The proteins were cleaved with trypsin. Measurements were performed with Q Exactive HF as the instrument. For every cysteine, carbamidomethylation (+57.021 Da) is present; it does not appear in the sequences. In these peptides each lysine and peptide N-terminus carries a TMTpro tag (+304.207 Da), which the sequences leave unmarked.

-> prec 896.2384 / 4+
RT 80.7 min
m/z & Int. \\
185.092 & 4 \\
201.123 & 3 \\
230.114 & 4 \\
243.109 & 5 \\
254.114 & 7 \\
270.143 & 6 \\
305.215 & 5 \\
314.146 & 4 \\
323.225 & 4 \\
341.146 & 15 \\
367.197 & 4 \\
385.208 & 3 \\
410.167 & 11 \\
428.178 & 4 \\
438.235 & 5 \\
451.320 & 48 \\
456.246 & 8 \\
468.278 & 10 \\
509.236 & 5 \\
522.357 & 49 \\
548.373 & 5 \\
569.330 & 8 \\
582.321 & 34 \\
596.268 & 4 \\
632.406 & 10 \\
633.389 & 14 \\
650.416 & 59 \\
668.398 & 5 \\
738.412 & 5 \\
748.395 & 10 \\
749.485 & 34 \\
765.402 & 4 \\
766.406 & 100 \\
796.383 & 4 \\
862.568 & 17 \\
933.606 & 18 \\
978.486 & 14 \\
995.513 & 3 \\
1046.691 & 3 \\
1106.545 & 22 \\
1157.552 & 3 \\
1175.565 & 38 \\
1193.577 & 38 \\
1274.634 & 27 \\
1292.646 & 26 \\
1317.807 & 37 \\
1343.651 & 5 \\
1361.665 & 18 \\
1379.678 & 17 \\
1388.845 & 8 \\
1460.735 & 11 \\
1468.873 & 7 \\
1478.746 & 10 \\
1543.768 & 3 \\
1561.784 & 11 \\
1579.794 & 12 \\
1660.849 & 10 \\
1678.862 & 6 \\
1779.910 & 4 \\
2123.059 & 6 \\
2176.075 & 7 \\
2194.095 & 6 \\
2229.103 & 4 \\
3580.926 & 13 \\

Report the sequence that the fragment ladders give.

A neutral mass of 3580.924 Da follows from the precursor at m/z 896.2384 with charge 4+.

y series, reading in from the C-terminus, initial value water plus a proton (19.018):
y1 451.320: +432.302 = K(+304.21)
y2 522.357: +71.037 = A
y3 650.416: +128.059 = Q
y4 749.485: +99.069 = V
y5 862.568: +113.083 = L/I
y6 933.606: +71.038 = A
y7 1046.691: +113.085 = L/I
y ion 1317.807: +271.116 = a gap, perhaps D + R
y ion 1388.845: +71.038 = A
From the end of the y ladder to the whole peptide (MH+): 2193.09 = an unread stretch

We read the b series from the N-terminus, starting from a proton (1.007):
b1 468.278: +467.271 = Y with the terminal +304.21
b2 582.321: +114.043 = N
b4 766.406: +184.085 = a gap, perhaps P + S
b6 978.486: +212.080 = a gap, perhaps D + P
b7 1106.545: +128.059 = Q
b8 1193.577: +87.032 = S
b9 1292.646: +99.069 = V
b10 1379.678: +87.032 = S
b11 1478.746: +99.068 = V
b12 1579.794: +101.048 = T
b13 1678.862: +99.068 = V
b14 1779.910: +101.048 = T
b ion 2123.059: +343.149 = an unread stretch
b ion 2194.095: +71.036 = A

That gives YN[184.085 Da][212.080 Da]QSVSVTVT[343.149 Da]AA[271.116 Da]LALVQAK; these steps do not settle the rest. Any L could be I.

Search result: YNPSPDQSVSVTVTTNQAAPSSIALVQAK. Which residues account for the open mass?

The gap of 184.085 is PS, calculated 184.085.
The gap of 212.080 is PD, calculated 212.080.
The gap of 343.149 is TNQ, calculated 343.149.
The gap of 271.116 is PSS, calculated 271.117.
The whole peptide comes to 3580.923 Da, against 3580.924 measured.

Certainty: confident, 99%
Labelled peaks: 185.092 is int. PS; 201.123 is int. VT; 243.109 is int. NQ; 305.215 is whole tag; 314.146 is int. NQA; 341.146 is int. PDQ; 385.208 is int. PSSI; 428.178 is int. SPDQ; 451.320 is y1+; 456.246 is int. PSSIA; 468.278 is b1+; 522.357 is y2+; 569.330 is int. PSSIAL; 582.321 is b2+; 632.406 is y3-H2O+; 633.389 is y3-NH3+; 650.416 is y3+; 738.412 is a4+; 748.395 is b4-H2O+; 749.485 is y4+; 766.406 is b4+; 862.568 is y5+; 933.606 is y6+; 978.486 is b6+; 1046.691 is y7+; 1106.545 is b7+; 1175.565 is b8-H2O+; 1193.577 is b8+; 1274.634 is b9-H2O+; 1292.646 is b9+; 1317.807 is y10+; 1361.665 is b10-H2O+; 1379.678 is b10+; 1388.845 is y11+; 1460.735 is b11-H2O+; 1478.746 is b11+; 1561.784 is b12-H2O+; 1579.794 is b12+; 1660.849 is b13-H2O+; 1678.862 is b13+; 1779.910 is b14+; 2123.059 is b17+; 2176.075 is b18-H2O+; 2194.095 is b18+